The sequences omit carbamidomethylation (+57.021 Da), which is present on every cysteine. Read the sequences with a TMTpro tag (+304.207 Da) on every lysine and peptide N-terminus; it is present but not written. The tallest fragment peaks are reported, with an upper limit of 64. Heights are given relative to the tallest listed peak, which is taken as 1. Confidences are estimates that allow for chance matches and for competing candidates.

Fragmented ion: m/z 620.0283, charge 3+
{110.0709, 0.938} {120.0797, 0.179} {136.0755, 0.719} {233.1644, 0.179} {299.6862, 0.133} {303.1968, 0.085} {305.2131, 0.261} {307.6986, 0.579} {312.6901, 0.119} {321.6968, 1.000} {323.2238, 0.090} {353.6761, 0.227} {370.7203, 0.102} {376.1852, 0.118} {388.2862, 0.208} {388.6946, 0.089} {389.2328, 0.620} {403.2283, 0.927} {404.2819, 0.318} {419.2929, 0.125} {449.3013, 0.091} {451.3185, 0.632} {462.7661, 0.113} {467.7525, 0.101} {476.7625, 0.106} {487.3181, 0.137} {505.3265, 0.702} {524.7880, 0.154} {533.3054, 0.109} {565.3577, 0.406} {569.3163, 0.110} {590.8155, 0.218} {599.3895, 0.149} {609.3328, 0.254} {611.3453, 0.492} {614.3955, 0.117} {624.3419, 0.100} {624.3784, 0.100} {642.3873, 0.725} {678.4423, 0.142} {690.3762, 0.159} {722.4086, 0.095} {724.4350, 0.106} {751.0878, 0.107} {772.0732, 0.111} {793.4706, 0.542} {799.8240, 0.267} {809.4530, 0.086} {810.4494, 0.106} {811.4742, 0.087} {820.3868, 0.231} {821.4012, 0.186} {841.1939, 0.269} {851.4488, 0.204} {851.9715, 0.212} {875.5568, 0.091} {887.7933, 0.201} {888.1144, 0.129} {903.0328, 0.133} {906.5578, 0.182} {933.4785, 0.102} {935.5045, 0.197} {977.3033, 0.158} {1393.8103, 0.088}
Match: VTHYFIDLNK
Assignment confidence: very high, 99%
Mods: only the fixed ones | Elemental formula: C75[13C]14H138N16[15N]4O22 | Theoretical neutral mass: 1857.0646 Da | Error: -0.8 ppm | Matched intensity: 55% | From protein: Phytanoyl-CoA hydroxylase-interacting protein (PHYHIP, Q92561) | Protein positions: 34-43 | Taxon: Homo sapiens
Fragment ions: b3++ = 321.70, H immonium = 110.07, b4++ = 403.23, b3 = 642.39, Y immonium = 136.08, b2 = 505.33, y1 = 451.32, y4 = 793.47, y2 = 565.36, b1 = 404.28, whole tag = 305.21, b7++ = 590.82, y5 = 906.56, F immonium = 120.08, y3 = 678.44, b2-H2O = 487.32, b3-H2O++ = 312.69, int. FID = 376.19, a3 = 614.40, b6++ = 533.31, b5++ = 476.76, b5-H2O++ = 467.75, b3-H2O = 624.38

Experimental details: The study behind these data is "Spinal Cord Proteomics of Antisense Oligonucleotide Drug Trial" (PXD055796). The sample is from Homo sapiens. Sample details: run type: fraction series; material: spinal cord tissue; extract: high-pH reversed-phase peptide fraction; fraction: 23. Digestion of the proteins employed trypsin. The mass spectrometer used was Orbitrap Astral, with HCD as the fragmentation method.